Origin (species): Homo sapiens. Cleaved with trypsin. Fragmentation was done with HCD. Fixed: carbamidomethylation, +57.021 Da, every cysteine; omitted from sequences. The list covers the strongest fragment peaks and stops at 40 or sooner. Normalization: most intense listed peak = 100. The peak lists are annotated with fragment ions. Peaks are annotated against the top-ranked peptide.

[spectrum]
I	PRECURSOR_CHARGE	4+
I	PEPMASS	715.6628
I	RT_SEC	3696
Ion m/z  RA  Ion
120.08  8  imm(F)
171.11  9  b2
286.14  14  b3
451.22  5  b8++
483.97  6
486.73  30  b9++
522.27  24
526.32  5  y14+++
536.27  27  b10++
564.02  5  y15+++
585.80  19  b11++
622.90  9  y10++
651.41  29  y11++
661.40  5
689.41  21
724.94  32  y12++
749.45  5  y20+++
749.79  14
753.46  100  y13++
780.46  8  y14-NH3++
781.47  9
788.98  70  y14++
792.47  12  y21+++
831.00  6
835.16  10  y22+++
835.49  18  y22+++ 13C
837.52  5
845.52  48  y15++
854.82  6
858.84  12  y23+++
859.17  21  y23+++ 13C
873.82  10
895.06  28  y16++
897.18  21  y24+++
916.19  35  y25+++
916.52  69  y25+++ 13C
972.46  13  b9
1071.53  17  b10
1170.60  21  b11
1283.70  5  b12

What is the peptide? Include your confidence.
LGDAQEMRAVVLAGFGGLNKLRLFRK (almost certain, 99%)